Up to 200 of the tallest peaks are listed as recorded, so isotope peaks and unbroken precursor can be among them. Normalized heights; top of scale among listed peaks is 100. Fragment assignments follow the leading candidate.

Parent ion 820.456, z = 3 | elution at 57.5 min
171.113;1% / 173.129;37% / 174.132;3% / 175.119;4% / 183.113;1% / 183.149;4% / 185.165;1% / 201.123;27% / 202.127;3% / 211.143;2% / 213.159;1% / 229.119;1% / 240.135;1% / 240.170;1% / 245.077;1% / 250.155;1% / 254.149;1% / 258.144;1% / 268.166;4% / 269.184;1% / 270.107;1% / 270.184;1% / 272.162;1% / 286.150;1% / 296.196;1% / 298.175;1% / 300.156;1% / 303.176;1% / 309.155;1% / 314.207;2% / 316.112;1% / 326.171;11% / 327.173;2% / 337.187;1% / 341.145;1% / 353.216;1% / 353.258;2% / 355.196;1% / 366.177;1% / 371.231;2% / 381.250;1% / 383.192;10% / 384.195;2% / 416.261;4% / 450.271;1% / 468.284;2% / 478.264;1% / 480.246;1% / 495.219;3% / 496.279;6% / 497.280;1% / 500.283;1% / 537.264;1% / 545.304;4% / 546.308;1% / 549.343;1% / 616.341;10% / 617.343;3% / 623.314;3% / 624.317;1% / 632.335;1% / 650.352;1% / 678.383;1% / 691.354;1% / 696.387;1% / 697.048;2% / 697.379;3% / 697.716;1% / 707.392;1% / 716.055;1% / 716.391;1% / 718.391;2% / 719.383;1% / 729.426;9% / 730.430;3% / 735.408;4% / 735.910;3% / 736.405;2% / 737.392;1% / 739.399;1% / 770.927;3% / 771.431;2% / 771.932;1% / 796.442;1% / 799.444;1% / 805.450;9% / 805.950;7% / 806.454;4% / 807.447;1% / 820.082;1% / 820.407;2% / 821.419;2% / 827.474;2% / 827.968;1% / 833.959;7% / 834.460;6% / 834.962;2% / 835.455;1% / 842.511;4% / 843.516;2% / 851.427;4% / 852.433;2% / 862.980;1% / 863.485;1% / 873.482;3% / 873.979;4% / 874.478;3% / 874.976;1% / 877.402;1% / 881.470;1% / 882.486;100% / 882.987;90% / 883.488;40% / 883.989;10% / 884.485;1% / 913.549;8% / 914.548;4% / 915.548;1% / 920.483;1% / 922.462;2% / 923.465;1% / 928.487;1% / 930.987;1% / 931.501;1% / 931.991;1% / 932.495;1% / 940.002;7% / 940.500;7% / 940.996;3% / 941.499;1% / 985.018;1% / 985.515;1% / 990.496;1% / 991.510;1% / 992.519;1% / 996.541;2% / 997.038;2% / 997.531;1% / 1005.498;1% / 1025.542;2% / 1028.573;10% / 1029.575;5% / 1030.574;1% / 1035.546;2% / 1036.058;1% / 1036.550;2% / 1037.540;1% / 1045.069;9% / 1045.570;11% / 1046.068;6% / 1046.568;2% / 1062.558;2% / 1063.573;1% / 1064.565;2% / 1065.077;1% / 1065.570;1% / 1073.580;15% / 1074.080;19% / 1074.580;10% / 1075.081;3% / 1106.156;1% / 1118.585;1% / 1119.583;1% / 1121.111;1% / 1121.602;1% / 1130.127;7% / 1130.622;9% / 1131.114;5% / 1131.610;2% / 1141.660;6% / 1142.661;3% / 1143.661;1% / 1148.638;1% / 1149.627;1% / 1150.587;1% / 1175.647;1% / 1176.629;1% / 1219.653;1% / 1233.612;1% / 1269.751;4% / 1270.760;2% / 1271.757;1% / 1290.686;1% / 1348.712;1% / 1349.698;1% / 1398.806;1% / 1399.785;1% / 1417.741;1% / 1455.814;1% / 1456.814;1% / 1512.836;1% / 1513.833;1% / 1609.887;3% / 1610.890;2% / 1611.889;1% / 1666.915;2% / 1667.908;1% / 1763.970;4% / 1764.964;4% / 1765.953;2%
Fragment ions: y1 = 175.119, y2 = 303.176, y3 = 416.261, y4 = 545.304, y5 = 616.341, y6 = 729.426, y7 = 842.511, y8 = 913.549, y9 = 1028.573, y10 = 1141.660, y11 = 1269.751, y12 = 1398.806, y13 = 1455.814, y14 = 1512.836, y15 = 1609.887, y15++ = 805.450, y16 = 1666.915, y16++ = 833.959, y17 = 1763.970, y17++ = 882.486, y18++ = 940.002, y19++ = 996.541, y20++ = 1045.069, y21++ = 1073.580, y21+++ = 716.055, y22++ = 1130.127, b2 = 201.123, b3 = 314.207, b4 = 371.231, b5 = 468.284, b7 = 696.387, y2-NH3 = 286.150, y15-H2O++ = 796.442, y17-H2O++ = 873.482, y17-NH3++ = 873.979, y18-H2O++ = 930.987, y21-H2O++ = 1064.565, y22-H2O++ = 1121.111, b2-H2O = 183.113, b3-H2O = 296.196, b4-H2O = 353.216, b5-H2O = 450.271, b7-H2O = 678.383, b15-H2O++ = 707.392, a2 = 173.129, int(IG) = 171.113, int(PL-CO) = 183.149, int(VI-CO) = 185.165, int(PL) = 211.143, int(VI) = 213.159, int(LD) = 229.119, int(EK-H2O) = 240.135, int(EK) = 258.144, int(IGP) = 268.166, int(DPG) = 270.107, int(VIG) = 270.184, int(IDA) = 300.156, int(PGPG) = 309.155, int(PLD) = 326.171, int(PGGE) = 341.145, int(PGPGG) = 366.177, int(IGPL) = 381.250, int(GPLD) = 383.192, int(PLDPG) = 480.246, int(PGPGGE) = 495.219, a2 isotope = 174.132, b2 isotope = 202.127, int(PLD) isotope = 327.173, int(GPLD) isotope = 384.195, y4 isotope = 546.308, y5 isotope = 617.343, y21+++ isotope = 716.391, y6 isotope = 730.430, y15++ isotope = 805.950, y15++ 2nd isotope = 806.454, y16++ isotope = 834.460, y16++ 2nd isotope = 834.962, y7 isotope = 843.516, y17-NH3++ isotope = 874.478, y17-NH3++ 2nd isotope = 874.976, y17++ isotope = 882.987, y17++ 2nd isotope = 883.488, y17++ 3rd isotope = 883.989, y8 isotope = 914.548, y8 2nd isotope = 915.548, y18++ isotope = 940.500, y18++ 2nd isotope = 940.996, y18++ 3rd isotope = 941.499, y19++ isotope = 997.038, y19++ 2nd isotope = 997.531, y9 isotope = 1029.575, y9 2nd isotope = 1030.574, y20++ isotope = 1045.570, y20++ 2nd isotope = 1046.068, y20++ 3rd isotope = 1046.568, y21++ isotope = 1074.080, y21++ 2nd isotope = 1074.580, y21++ 3rd isotope = 1075.081, y22++ isotope = 1130.622, y22++ 2nd isotope = 1131.114, y22++ 3rd isotope = 1131.610, y10 isotope = 1142.661, y10 2nd isotope = 1143.661, y11 isotope = 1270.760, y11 2nd isotope = 1271.757, y13 isotope = 1456.814, y14 isotope = 1513.833, y15 isotope = 1610.890, y15 2nd isotope = 1611.889, y16 isotope = 1667.908, y17 isotope = 1764.964, y17 2nd isotope = 1765.953
Possible sequences:
1. TVIGPLDPGPGGEKIDALLAEIQR (0.99)
PTMs: none | Elemental formula: C109H183N29O35 | Share of listed intensity explained: 86% | Bonds covered: 22 of 23 | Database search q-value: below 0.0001 | Protein match: Monooxygenase (FRAAL3435, Q0RK79) | Residues: 231-254 | Organism: Frankia alni | Neutral mass: 2458.346 Da | Residues whose order the peaks leave open: T1-V2
Probable co-eluting peptide: SDAPIVRPLPVSGFPEWLPEVR (3+), giving y4 = 500.283, y6 = 799.444, y7 = 928.487, y8 = 1025.542

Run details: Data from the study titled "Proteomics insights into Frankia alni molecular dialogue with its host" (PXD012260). The sample material stems from Frankia alni ACN14a. Experimental condition: strain: ACN14a. Enzymatic digestion was performed using trypsin. Run on Q Exactive.